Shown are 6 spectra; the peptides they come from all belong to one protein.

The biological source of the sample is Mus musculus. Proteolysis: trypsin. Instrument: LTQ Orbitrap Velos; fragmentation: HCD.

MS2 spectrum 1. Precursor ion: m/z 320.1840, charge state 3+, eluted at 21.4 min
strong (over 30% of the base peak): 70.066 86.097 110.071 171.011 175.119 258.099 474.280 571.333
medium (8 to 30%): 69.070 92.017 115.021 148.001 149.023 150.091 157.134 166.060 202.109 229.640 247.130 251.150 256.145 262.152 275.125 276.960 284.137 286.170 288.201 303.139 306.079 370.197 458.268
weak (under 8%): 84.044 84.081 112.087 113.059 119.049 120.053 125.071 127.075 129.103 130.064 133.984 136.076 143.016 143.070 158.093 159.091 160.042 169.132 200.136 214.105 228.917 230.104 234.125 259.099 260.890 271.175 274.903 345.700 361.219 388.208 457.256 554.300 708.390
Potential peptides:
1) IHHPWIR	99%
Fragment assignments:
  110.071 immonium H
  86.097 immonium L/I
  70.066 immonium P
  571.333 y4
  175.119 y1
  474.280 y3
  275.125 int(HH)
  251.150 b2
  288.201 y2
  284.137 int(PW)
  247.130 int(HH-CO)
  286.170 y4^2
  256.145 int(PW-CO)
  370.197 b3-H2O
  271.175 y2-NH3
  158.093 y1-NH3
  234.125 b4-H2O^2
  554.300 y4-NH3
  159.091 immonium W
  457.256 y3-NH3
  112.087 immonium R-NH3
  388.208 b3
  708.390 y5

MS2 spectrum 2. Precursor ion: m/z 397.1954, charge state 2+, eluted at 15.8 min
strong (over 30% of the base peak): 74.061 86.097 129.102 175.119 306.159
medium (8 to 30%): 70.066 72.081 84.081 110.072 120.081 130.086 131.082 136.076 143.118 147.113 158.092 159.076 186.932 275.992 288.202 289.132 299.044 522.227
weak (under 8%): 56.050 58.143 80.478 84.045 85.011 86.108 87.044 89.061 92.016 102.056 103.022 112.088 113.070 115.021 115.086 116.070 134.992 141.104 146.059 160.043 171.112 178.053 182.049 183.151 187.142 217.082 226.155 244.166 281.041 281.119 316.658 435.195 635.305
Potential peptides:
1) TGLSEMR	90%
Fragment assignments:
  86.097 immonium L/I
  74.061 a1
  306.159 y2
  175.119 y1
  159.076 b2
  522.227 y4
  131.082 a2
  143.118 int(GL-CO)
  158.092 y1-NH3
  289.132 y2-NH3
  84.045 immonium E-H2O
  217.082 int(SE)
  244.166 a3
  171.112 int(GL)
  435.195 y3
  635.305 y5

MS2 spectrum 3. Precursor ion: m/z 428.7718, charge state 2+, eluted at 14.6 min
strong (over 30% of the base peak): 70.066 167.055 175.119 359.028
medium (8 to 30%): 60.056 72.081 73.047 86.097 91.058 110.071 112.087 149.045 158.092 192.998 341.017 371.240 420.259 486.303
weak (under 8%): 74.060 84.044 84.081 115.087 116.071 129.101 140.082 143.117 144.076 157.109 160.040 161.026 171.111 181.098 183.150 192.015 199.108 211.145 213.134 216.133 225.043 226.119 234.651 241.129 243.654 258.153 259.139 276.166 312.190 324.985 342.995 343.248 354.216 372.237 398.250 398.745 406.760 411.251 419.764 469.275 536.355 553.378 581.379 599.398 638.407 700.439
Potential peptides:
1) RTIPITR	99%
Fragment assignments:
  175.119 y1
  70.066 immonium P
  420.259 precursor-NH3^2
  86.097 immonium L/I
  371.240 b3
  158.092 y1-NH3
  486.303 y4
  112.087 immonium R-NH3
  259.139 y2-NH3
  157.109 y1-H2O
  241.129 b2-NH3
  553.378 a5
  419.764 precursor-H2O^2
  74.060 immonium T
  581.379 b5
  469.275 y4-NH3
  599.398 y5
  354.216 b3-NH3
  234.651 b4^2
  343.248 a3
  312.190 int(TIP)
  700.439 y6
  243.654 y4^2
  276.166 y2
  258.153 b2

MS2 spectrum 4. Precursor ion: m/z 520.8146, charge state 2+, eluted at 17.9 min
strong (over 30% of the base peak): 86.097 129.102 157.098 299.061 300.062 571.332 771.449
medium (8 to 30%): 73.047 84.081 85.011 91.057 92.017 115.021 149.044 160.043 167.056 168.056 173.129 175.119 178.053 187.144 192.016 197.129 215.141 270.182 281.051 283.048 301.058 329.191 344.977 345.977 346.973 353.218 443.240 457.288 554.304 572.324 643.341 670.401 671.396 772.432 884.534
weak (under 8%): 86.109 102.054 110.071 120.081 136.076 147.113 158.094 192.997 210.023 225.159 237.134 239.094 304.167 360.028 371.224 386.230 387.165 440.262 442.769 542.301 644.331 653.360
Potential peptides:
1) GVLTVNGPRK	99%
Fragment assignments:
  86.097 immonium L/I
  129.102 a2
  571.332 y5
  771.449 y7
  157.098 b2
  670.401 y6
  457.288 y4
  215.141 int(LT)
  554.304 y5-NH3
  353.218 b4-H2O
  884.534 y8
  187.144 int(LT-CO)
  270.182 b3
  197.129 int(LT-H2O)
  84.081 immonium K-NH3
  147.113 y1
  440.262 y4-NH3
  442.769 y8^2
  386.230 y7^2

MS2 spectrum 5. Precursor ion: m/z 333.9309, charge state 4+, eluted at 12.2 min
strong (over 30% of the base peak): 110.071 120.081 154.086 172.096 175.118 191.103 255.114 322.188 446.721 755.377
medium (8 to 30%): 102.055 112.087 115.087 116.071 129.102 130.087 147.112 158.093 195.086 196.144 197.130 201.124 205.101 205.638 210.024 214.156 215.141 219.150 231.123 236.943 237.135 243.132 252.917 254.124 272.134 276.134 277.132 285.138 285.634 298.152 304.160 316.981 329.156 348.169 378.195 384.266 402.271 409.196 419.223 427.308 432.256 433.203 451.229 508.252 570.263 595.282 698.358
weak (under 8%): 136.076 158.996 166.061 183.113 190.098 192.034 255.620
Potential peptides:
1) VIEVHGKHEER	99%
Fragment assignments:
  110.071 immonium H
  175.118 y1
  755.377 y6
  446.721 y7^2
  304.160 y2
  433.203 y3
  570.263 y4
  285.634 y4^2
  158.093 y1-NH3
  298.152 y7^3
  698.358 y5
  112.087 immonium R-NH3
  102.055 immonium E
  378.195 y6^2

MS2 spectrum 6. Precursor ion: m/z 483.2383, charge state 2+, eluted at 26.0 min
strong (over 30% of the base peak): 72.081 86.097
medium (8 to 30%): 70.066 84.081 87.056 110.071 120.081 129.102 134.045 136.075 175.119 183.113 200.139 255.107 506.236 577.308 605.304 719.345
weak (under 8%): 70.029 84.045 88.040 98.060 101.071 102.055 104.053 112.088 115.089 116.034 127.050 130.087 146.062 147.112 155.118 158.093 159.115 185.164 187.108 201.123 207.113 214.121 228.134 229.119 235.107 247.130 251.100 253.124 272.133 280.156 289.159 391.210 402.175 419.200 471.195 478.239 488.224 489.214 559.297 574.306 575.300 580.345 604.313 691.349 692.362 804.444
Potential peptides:
1) DRFSVNLD	99%
Fragment assignments:
  86.097 immonium L/I
  72.081 immonium V
  506.236 b4
  719.345 b6
  120.081 immonium F
  577.308 a5
  87.056 immonium N
  134.045 y1
  605.304 b5
  255.107 b2-NH3
  200.139 int(NL-CO)
  247.130 y2
  88.040 a1
  488.224 b4-H2O
  272.133 b2
  691.349 a6
  478.239 a4
  391.210 a3
  112.088 immonium R-NH3
  419.200 b3
  489.214 b4-NH3
  402.175 b3-NH3
  229.119 y2-H2O
  235.107 int(FS)
  116.034 y1-H2O
  228.134 int(NL)
  187.108 int(SV)
  207.113 int(FS-CO)

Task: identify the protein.
Alpha-crystallin B chain (Cryab, P23927).

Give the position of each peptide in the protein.
IHHPWIR (5-11), TGLSEMR (63-69), DRFSVNLD (73-80), VIEVHGKHEER (97-107), GVLTVNGPRK (141-150), RTIPITR (157-163).

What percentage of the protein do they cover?
50 of 175 residues (29%).